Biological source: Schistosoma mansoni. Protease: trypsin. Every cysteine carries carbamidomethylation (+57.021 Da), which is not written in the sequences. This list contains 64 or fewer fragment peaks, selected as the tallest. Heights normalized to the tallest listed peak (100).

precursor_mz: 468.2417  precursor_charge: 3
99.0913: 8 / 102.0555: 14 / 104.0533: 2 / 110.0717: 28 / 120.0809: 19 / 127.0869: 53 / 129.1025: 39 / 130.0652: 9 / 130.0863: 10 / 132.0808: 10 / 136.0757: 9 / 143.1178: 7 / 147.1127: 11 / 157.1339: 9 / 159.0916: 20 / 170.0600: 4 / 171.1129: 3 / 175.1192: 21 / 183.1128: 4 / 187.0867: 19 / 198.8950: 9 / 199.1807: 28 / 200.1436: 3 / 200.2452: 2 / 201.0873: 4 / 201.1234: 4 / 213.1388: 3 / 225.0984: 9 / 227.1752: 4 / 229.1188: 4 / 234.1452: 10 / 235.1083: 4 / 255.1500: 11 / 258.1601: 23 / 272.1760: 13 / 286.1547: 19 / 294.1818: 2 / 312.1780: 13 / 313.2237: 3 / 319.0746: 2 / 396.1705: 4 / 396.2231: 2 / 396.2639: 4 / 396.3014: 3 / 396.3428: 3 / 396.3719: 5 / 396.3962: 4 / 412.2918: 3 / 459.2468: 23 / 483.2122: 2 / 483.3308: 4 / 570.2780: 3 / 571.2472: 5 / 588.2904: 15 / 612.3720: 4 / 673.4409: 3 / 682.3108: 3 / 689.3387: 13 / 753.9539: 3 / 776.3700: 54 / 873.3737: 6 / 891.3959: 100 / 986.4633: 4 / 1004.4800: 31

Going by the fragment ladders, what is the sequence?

The precursor sits at m/z 468.2417 with charge 3+, so the neutral mass is 1401.703 Da.

y series (read from the C-terminus; start 19.018, water plus a proton):
y1 175.1192: +156.1014 = R
y2 312.1780: +137.0588 = H
y3 459.2468: +147.0688 = F
y4 588.2904: +129.0436 = E
y5 689.3387: +101.0483 = T
y6 776.3700: +87.0313 = S
y7 891.3959: +115.0259 = D
y8 1004.4800: +113.0841 = L/I
The last y ion falls 398.23 short of MH+, which corresponds to residues left unassigned

So far the sequence reads [398.23 Da]LDSTEFHR, with masses in place of the unread parts. Read L as L or I.

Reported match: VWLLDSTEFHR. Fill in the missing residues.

398.23 Da is VWL, whose residues add up to 398.232.
Total: 1401.704 Da calculated, 1401.703 Da from the precursor.

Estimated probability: 99%
Peak annotations: 102.0555 imm E, 110.0717 imm H, 120.0809 imm F, 159.0916 imm W, 175.1192 y1, 199.1807 int LL-CO, 201.1234 int LD-CO, 227.1752 int LL, 229.1188 int LD, 258.1601 a2, 286.1547 b2, 312.1780 y2, 459.2468 y3, 570.2780 y4-H2O, 588.2904 y4, 689.3387 y5, 776.3700 y6, 891.3959 y7, 986.4633 y8-H2O, 1004.4800 y8